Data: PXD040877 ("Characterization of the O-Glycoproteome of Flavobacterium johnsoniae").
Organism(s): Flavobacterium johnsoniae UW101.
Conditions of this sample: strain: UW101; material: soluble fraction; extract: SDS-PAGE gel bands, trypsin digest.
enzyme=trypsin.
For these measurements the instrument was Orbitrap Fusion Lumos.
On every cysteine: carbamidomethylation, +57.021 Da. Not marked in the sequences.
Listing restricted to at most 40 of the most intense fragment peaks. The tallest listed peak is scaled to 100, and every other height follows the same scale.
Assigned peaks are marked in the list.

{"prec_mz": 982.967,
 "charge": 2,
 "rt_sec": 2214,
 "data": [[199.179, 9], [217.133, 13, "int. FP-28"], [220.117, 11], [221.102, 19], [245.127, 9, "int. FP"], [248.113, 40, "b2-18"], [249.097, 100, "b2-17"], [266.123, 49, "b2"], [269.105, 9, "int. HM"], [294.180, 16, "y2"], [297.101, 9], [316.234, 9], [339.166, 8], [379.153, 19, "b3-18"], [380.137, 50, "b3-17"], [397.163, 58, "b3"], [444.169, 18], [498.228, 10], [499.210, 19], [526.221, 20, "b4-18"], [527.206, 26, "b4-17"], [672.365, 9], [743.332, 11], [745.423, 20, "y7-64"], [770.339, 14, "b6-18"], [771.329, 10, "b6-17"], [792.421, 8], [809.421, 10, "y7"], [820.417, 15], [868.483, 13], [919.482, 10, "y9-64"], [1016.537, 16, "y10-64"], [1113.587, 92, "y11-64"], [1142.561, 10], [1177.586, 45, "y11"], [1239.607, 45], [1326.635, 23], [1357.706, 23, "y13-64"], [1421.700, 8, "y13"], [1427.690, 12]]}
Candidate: QHMFPFPPSSPSM[Oxidation]ALFK [90%]
PTMs: oxidation on M13; Share of listed intensity explained: 72%; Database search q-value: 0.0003; Protein: BrxA/BrxB family bacilliredoxin (Fjoh_0924, A5FLG5); Taxon: Flavobacterium johnsoniae; Observed mass: 1963.919 Da